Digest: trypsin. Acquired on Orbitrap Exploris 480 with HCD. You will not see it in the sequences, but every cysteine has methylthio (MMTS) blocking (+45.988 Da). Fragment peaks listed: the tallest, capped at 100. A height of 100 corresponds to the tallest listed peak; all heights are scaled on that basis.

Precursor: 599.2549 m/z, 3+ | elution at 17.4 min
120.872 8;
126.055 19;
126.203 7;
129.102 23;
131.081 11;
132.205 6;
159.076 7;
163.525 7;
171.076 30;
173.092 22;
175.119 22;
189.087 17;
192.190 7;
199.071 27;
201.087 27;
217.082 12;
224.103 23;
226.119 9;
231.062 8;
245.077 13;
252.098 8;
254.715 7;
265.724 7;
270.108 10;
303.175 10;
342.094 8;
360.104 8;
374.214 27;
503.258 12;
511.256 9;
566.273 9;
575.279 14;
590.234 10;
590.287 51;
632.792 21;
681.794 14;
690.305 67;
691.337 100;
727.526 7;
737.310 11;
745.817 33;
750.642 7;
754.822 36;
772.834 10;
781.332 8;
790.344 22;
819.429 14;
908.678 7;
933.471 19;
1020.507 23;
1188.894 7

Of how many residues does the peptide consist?
The peptide has 16 residues.

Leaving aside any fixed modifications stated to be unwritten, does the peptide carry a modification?
No, nothing to report.

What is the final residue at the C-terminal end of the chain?
Residue: arginine (R).

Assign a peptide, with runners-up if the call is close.
ESAEDDESNKTSEAQR (secure, 99%)

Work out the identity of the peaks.
SA-28 internal: 131.08
SA internal: 159.08
AE-28 internal: 173.09
y_1: 175.12
a_2: 189.09
b_2-18: 199.07
AE internal: 201.09
b_2: 217.08
DD internal: 231.06
ED internal: 245.08
b_3-18: 270.11
y_2: 303.18
EDD-18 internal: 342.09
EDD internal: 360.10
y_3: 374.21
y_4: 503.26
y_10-18^2: 566.27
y_10^2: 575.28
y_5: 590.29
y_11^2: 632.79
y_12-17^2: 681.79
y_12^2: 690.31
y_6: 691.34
y_13-18^2: 745.82
y_13^2: 754.82
y_14-18^2: 781.33
y_14^2: 790.34
y_7: 819.43
y_8: 933.47
y_9: 1020.51

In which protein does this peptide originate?
DEAD-box RNA helicase (AXG93_3310s1060, A0A176W0W1), residues 536 to 551.